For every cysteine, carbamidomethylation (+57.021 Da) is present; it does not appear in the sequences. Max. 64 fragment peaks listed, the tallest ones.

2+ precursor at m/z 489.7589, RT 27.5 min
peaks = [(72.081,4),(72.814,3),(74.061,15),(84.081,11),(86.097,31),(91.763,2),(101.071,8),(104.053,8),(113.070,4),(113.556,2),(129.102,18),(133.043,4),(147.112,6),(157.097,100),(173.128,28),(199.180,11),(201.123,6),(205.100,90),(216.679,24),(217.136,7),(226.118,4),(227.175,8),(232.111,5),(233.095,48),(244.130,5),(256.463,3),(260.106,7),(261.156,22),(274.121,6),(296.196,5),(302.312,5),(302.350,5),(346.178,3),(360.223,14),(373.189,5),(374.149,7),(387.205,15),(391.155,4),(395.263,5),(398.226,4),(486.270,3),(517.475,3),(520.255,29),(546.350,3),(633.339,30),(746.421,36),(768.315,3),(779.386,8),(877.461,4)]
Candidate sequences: {"TMIICVNK": "very strong"}
Mods: only the fixed ones
Precursor error: -0.6 ppm
Intensity explained: 65%
Bonds covered: 7 of 7
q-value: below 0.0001
Precursor neutral mass: 977.503 Da
Fragment annotation: {"immonium V": 72.081, "a1": 74.061, "immonium K-NH3": 84.081, "immonium L/I": 86.097, "immonium M": 104.053, "y1-H2O": 129.102, "immonium C(cam)": 133.043, "y1": 147.112, "internal-II-CO": 199.180, "a2": 205.100, "internal-II": 227.175, "internal-CV-CO": 232.111, "b2": 233.095, "y2-NH3": 244.130, "internal-CV": 260.106, "y2": 261.156, "internal-IC": 274.121, "b3": 346.178, "y3": 360.223, "internal-ICV": 373.189, "internal-CVN": 374.149, "internal-IIC": 387.205, "y4": 520.255, "y5": 633.339, "y6": 746.421, "y7": 877.461}

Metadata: The biological material was derived from Giardia duodenalis assemblage B. The study tests how stable transfection with a plasmid expressing a foreign gene (E. coli glucuronidase A, GusA, with a puromycin resistance marker) changes the whole proteome of Giardia lamblia WBC6 trophozoites. Untransfected and GusA-transfected trophozoites were compared by label-free shotgun proteomics with three biological replicates each and three repeat injections. Sample details: strain: WBC6; material: trophozoites; genotype: wild type (untransfected); medium: modified TYI-S-33. The proteins were cleaved with trypsin. The measurements used Q Exactive HF as the mass spectrometer and HCD for fragmentation.